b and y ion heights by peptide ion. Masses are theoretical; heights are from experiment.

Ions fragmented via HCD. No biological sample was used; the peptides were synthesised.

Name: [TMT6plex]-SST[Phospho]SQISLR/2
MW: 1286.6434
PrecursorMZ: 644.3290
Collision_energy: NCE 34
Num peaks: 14
175.119 100 y1
288.203 15 y2
317.202 27 b1
375.235 40 y3
404.234 15 b2
488.319 17 y4
585.248 9 b3
616.378 13 y5
672.280 2 b4
703.410 100 y6
800.339 18 b5
913.423 12 b6
971.456 2 y8
1000.455 3 b7

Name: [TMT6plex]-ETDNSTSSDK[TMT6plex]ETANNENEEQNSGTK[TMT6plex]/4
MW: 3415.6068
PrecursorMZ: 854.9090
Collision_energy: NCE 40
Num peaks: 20
359.213 20 b1
376.276 55 y1
477.323 24 y2
534.345 100 y3
575.287 62 b3
621.377 71 y4
689.330 42 b4
735.420 62 y5
762.383 20 b10²⁺
776.362 19 b5
826.904 39 b11²⁺
863.478 30 y6
877.410 55 b6
912.947 36 b13²⁺
969.968 41 b14²⁺
992.521 28 y7
1026.990 27 b15²⁺
1091.511 26 b16²⁺
1166.501 37 b9
1277.575 17 b19²⁺

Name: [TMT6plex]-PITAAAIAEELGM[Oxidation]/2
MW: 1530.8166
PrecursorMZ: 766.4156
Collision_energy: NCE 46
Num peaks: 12
166.053 56 y1
223.075 38 y2
327.223 2 b1
336.159 4 y3
440.307 18 b2
541.355 22 b3
612.392 40 b4
683.429 70 b5
754.466 100 b6
867.550 17 b7
938.587 8 b8
1067.630 3 b9

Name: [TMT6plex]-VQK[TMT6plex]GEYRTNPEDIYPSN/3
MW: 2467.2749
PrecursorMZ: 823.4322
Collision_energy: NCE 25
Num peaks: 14
133.061 4 y1
220.093 6 y2
317.146 100 y3
329.239 1 b1
480.209 15 y4
500.813 4 b5²⁺
593.293 1 y5
767.941 5 b9²⁺
880.988 4 b11²⁺
934.415 1 y8
938.502 24 b12²⁺
995.044 31 b13²⁺
1076.576 92 b14²⁺
1168.618 3 b16²⁺

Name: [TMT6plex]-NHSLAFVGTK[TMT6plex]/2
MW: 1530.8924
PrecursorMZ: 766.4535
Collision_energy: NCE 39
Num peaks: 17
344.213 94 b1
376.276 77 y1
477.323 19 y2
481.272 44 b2
528.295 10 b8²⁺
534.345 100 y3
568.304 65 b3
633.413 43 y4
681.388 45 b4
752.425 63 b5
780.482 44 y5
851.519 45 y6
899.494 44 b6
964.603 23 y7
998.562 24 b7
1051.635 28 y8
1188.694 13 y9

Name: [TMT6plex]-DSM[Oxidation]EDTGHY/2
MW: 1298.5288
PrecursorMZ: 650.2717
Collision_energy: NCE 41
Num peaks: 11
319.140 100 y2
345.197 55 b1
376.162 30 y3
432.229 52 b2
477.209 18 y4
579.265 18 b3
592.236 10 y5
708.307 20 b4
823.334 52 b5
924.382 27 b6
981.403 55 b7

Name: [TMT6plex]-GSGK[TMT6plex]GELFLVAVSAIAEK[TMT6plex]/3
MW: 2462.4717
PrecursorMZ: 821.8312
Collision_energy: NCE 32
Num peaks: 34
376.276 15 y1
473.792 1 y7²⁺
487.787 9 b6²⁺
505.318 21 y2
544.329 12 b7²⁺
576.355 43 y3
617.863 34 b8²⁺
674.405 62 b9²⁺
689.440 31 y4
723.940 76 b10²⁺
745.463 2 y12²⁺
759.458 100 b11²⁺
760.477 31 y5
808.992 58 b12²⁺
809.984 7 y13²⁺
838.495 1 y14²⁺
847.509 55 y6
852.508 32 b13²⁺
888.027 14 b14²⁺
944.569 17 b15²⁺
946.577 23 y7
974.567 2 b6
980.088 11 b16²⁺
1017.614 29 y8
1044.609 5 b17²⁺
1087.651 2 b7
1116.683 12 y9
1229.767 4 y10
1234.720 3 b8
1347.804 3 b9
1376.835 2 y11
1446.872 3 b10
1489.919 2 y12
1517.909 2 b11